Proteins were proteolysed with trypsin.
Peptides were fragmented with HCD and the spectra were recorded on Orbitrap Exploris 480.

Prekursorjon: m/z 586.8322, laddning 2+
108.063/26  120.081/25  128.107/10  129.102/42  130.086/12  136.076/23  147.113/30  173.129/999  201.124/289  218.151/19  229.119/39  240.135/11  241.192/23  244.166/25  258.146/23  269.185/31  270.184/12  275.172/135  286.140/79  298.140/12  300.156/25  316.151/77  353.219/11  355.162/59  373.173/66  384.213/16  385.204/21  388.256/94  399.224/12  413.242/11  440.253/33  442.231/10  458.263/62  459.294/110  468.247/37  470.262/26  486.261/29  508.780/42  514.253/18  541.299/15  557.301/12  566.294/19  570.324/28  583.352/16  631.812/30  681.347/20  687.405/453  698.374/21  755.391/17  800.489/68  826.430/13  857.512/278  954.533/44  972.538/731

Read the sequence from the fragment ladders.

The precursor m/z of 586.8322 at charge 2+ translates to a neutral mass of 1171.650 Da.

The y-ion series, read from the C-terminus, with a start of 19.018 (water plus a proton):
y1 147.113: +128.095 = K
y2 218.151: +71.038 = A
y3 275.172: +57.021 = G
y4 388.256: +113.084 = L/I
y5 459.294: +71.038 = A
y7 687.405: +228.111 = possibly D + L/I, or E + V, or M + P
y8 800.489: +113.084 = L/I
y9 857.512: +57.023 = G
y10 972.538: +115.026 = D
The gap from the last y ion to the whole peptide (MH+) is 200.12, which corresponds to possibly L/I + S, or T + V

b ions: N-terminus first, starting mass one proton (1.007):
b2 201.124: +200.117 = possibly L/I + S, or T + V
b3 316.151: +115.027 = D
b4 373.173: +57.022 = G
b5 486.261: +113.088 = L/I

Putting the steps together: [gap 200.117]DGL[gap 228.111]ALGAK. This is not a full sequence. Leu and Ile weigh the same, so both are written L.

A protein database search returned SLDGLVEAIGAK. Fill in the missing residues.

200.117 Da is SL, whose residues add up to 200.116.
228.111 Da is VE, whose residues add up to 228.111.
Calculated mass 1171.645 Da; observed 1171.650 Da.

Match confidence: 0.99
What each peak is: 129.102 = y1-H2O, 130.086 = y1-NH3, 147.113 = y1, 173.129 = a2, 201.124 = b2, 218.151 = y2, 229.119 = int LD, 258.146 = y3-NH3, 270.184 = int GLV, 275.172 = y3, 286.140 = int LDG, 298.140 = b3-H2O, 300.156 = int VEA, 316.151 = b3, 355.162 = b4-H2O, 373.173 = b4, 388.256 = y4, 399.224 = int LDGL, 413.242 = int LVEA, 458.263 = a5, 459.294 = y5, 468.247 = b5-H2O, 486.261 = b5, 570.324 = y6-H2O, 687.405 = y7, 800.489 = y8, 857.512 = y9, 954.533 = y10-H2O, 972.538 = y10